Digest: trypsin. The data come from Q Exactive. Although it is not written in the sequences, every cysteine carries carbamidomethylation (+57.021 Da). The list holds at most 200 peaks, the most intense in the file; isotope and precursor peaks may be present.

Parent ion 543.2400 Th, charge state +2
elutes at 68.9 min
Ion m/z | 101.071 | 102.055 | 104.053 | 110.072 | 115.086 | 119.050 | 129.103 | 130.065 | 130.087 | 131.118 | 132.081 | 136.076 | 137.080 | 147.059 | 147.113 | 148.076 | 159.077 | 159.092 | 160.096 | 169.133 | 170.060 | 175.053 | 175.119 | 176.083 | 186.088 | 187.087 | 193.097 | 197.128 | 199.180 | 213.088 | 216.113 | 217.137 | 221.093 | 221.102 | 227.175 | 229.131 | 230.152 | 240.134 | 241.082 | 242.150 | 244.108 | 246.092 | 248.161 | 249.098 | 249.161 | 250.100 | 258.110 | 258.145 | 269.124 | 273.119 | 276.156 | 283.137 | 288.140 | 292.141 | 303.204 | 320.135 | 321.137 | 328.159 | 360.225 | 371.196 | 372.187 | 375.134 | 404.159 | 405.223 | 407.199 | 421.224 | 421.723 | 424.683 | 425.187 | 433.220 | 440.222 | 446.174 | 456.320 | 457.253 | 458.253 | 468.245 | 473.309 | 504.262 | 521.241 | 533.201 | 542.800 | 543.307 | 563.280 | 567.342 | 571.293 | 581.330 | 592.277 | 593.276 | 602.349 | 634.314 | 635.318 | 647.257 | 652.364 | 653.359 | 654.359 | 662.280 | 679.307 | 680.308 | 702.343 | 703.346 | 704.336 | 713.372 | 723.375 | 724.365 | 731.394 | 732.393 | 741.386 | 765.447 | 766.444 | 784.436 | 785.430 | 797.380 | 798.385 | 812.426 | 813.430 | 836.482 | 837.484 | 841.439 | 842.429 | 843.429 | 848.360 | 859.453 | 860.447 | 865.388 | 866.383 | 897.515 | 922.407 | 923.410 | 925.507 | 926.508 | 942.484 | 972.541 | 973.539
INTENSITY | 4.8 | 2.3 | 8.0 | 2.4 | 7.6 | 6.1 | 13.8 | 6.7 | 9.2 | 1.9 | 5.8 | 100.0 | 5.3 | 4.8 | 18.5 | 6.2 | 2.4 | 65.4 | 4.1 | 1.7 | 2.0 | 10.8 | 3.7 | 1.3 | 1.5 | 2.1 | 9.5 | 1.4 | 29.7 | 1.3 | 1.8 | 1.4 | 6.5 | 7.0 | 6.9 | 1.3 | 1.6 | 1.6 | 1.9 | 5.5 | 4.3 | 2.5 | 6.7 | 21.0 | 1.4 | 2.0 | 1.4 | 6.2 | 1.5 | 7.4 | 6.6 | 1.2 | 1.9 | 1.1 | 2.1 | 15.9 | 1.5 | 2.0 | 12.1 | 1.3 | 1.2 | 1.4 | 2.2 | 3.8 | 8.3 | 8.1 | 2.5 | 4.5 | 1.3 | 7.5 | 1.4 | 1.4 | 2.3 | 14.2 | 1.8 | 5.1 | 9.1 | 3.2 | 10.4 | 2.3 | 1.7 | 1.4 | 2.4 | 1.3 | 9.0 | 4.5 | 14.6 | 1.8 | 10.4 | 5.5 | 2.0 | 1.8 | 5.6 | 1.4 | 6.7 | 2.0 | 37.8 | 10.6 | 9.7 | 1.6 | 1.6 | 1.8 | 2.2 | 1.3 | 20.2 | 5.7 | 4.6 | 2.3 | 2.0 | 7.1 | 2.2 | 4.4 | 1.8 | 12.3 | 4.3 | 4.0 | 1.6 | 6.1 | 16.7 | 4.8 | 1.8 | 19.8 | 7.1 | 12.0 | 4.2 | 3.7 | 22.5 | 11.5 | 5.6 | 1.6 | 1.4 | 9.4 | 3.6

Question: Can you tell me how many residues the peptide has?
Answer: Residue count: 9.

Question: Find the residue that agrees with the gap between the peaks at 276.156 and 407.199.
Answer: The interval measures 131.043 and matches methionine (M), residue mass 131.040.

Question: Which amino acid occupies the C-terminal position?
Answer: Lysine (K).

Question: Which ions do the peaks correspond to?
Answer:
102.055 → immonium E
104.053 → immonium M
129.103 → y1-H2O
130.087 → y1-NH3
136.076 → immonium Y
137.080 → immonium Y M+1
147.113 → y1
159.077 → internal SA
159.092 → immonium W
160.096 → immonium W M+1
186.088 → internal AN
193.097 → a2
216.113 → internal GW-CO
221.093 → b2
244.108 → internal GW
246.092 → internal NM
258.145 → y2-H2O
273.119 → internal SAN
276.156 → y2
375.134 → internal NME
404.159 → internal SANM
407.199 → y3
424.683 → y7-NH3++
425.187 → y7-NH3++ M+1
446.174 → internal ANME
521.241 → y4
592.277 → y5
593.276 → y5 M+1
662.280 → y6-NH3
679.307 → y6
680.308 → y6 M+1
848.360 → y7-NH3
865.388 → y7
922.407 → y8
923.410 → y8 M+1

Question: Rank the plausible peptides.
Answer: YGWSANMEK
Estimated confidence: 0.99
Another precursor seems to contribute: ILQEEIGGVK [z=2] - b2 227.175, y3 303.204, y4 360.225, y5 473.309, y6 602.349, y7 731.394, y8 859.453, y9 972.541